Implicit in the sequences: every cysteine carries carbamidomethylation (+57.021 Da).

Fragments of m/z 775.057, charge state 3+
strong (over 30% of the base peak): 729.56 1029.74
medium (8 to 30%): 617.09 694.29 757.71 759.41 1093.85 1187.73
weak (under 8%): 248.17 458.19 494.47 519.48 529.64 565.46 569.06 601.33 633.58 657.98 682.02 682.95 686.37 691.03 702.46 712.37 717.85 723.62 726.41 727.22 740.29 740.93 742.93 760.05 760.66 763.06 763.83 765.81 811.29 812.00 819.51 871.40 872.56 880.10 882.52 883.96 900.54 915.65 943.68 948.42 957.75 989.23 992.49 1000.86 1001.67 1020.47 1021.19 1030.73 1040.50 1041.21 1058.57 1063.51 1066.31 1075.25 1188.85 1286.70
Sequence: HKGSFETIHVEDALGHAFATR - 99%
Mods: none | Elemental formula: C103H155N31O31 | Explained intensity: 59% | Bonds covered: 16 of 20 | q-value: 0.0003 | From protein: 40S ribosomal protein S4 (Os01g0358400, Q0JMU9) | Position in protein: 201-221 | Organism: Oryza sativa | Neutral mass: 2322.149 Da | Residues the ladder does not order: G3-S4, F5-E6, T7-I8, A19-T20
Ion assignments:
y4 494.47
y5 565.46
y6 702.46
y7 759.41
y8 872.56
y9 943.68
y10 1058.57
y11 1187.73
y12 1286.70
y15^2 819.51
y17^2 957.75
y19^2 1029.74
y20^2 1093.85
y20^3 729.56
b6 686.37
b8 900.54
b10^2 569.06
b11^2 633.58
b12^2 691.03
b13^2 726.41
b16^2 880.10
b17^2 915.65
b18^2 989.23
b20^2 1075.25
b8-H2O 882.52
y11 iso1 1188.85

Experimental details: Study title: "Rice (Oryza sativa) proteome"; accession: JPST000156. Sample origin: Oryza sativa. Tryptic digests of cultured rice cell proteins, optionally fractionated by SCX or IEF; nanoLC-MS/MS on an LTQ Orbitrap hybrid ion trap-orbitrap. Protease for the digest: trypsin. Data acquired on LTQ Orbitrap. Fragment tolerance: 0.5 m/z.